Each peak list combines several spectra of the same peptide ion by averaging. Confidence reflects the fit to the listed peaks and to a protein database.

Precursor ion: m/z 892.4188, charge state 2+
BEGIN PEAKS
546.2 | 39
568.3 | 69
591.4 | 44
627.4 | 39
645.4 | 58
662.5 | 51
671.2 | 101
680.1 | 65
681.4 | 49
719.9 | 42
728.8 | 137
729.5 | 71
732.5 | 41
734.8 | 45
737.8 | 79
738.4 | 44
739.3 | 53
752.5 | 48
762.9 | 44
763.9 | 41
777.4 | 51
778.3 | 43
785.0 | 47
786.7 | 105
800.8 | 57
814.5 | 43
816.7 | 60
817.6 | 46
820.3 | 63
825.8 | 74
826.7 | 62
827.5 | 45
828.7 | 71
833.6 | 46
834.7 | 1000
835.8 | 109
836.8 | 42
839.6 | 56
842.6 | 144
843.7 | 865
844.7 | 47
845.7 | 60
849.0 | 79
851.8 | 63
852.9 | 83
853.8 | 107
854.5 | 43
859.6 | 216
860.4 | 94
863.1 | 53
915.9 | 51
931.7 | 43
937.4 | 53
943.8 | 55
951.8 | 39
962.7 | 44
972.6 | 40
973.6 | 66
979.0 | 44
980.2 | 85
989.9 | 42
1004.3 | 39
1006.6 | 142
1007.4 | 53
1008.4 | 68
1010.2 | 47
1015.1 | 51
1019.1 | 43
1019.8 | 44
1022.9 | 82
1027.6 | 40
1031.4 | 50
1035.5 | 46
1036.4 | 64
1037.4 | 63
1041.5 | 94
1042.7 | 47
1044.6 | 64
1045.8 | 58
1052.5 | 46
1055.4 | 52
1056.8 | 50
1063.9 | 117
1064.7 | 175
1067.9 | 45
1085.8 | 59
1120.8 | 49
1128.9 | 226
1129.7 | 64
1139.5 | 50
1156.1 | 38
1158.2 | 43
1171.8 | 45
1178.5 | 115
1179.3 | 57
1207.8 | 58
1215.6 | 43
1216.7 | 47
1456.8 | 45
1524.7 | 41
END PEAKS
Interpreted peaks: 591.4 y5, 738.4 y6, 1052.5 y8, 1139.5 y9, 1456.8 y12, 728.8 y12^2+, 786.7 y13^2+, 645.4 b6, 732.5 b7, 1041.5 y9-98, 627.4 b6-18, 843.7 p-98^2+, 1042.7 y9-98 M+1
Possible peptides:
  IVDFGLSS[+79.9663]FFSKDNK, likely, 70%
  IVDFGLS[+79.9663]SFFSKDNK, unlikely, 15%
  IVDFGLSSFFS[+79.9663]KDNK, unlikely, 10%
Protein's organism: Plasmodium falciparum

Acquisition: The sample was taken from Plasmodium falciparum. How were the ions fragmented? By CID. Expect fragment mass errors of up to 0.5 m/z.